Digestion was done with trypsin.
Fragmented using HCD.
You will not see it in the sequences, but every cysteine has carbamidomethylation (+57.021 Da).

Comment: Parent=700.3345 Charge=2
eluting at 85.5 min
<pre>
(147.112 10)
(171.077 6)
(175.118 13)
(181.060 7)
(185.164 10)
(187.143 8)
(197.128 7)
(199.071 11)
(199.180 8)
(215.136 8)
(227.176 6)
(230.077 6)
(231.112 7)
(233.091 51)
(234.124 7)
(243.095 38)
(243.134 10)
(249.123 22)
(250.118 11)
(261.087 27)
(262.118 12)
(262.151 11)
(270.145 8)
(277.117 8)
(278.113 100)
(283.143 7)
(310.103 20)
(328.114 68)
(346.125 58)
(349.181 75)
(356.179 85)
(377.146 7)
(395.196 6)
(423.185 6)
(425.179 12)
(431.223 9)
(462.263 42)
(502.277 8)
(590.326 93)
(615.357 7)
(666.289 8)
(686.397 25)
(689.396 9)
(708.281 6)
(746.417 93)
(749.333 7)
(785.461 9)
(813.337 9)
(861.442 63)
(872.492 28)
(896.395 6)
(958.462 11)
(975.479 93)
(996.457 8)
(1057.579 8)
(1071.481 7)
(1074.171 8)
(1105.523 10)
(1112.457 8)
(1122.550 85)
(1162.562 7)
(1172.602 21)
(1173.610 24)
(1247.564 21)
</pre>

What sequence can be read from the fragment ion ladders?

The precursor appears at m/z 700.3345 with charge 2+; its neutral mass is 1398.654 Da.

y-ion ladder, read starting at the C-terminus, from H2O plus a proton (19.018):
y1 175.118: +156.100 = R
y2 262.151: +87.033 = S
y3 349.181: +87.030 = S
y4 462.263: +113.082 = L/I
y5 590.326: +128.063 = Q
y6 689.396: +99.070 = V
y7 746.417: +57.021 = G
y8 861.442: +115.025 = D
y9 975.479: +114.037 = N
y10 1122.550: +147.071 = F
From: last y ion; to: whole peptide (MH+); difference: 277.11 = a mass that would fit N + Y

b-ion ladder, read starting at the N-terminus, from a single proton (1.007):
b2 278.113: +277.106 = a mass that would fit N + Y
b3 425.179: +147.066 = F

Combined: <277.106>FNDGVQLSSR. These steps give only the mass of each gap. Leu and Ile weigh the same, so both are written L.

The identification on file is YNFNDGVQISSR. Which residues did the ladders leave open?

The gap of 277.106 is YN, calculated 277.106.
Peptide mass: 1398.653 Da (calculated).

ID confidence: confident
Peak annotations: 175.118 (y1 +R) | 262.151 (y2 +S) | 349.181 (y3 +S) | 462.263 (y4 +I) | 590.326 (y5 +Q) | 689.396 (y6 +V) | 746.417 (y7 +G) | 861.442 (y8 +D) | 431.223 (y8(2+)) | 975.479 (y9 +N) | 1122.550 (y10 +F) | 278.113 (b2 +YN) | 425.179 (b3 +F) | 958.462 (y9-17) | 1105.523 (y10-17) | 261.087 (b2-17) | 250.118 (a2) | 230.077 (int ND) | 234.124 (int NF-28) | 262.118 (int NF) | 377.146 (int FND)
Further peaks fit a co-eluting peptide: IIDNASVAIAAANR/2 at m/z 699.88, with 227.176 (b2) | 615.357 (y6) | 686.397 (y7) | 785.461 (y8) | 872.492 (y9) | 1172.602 (y12)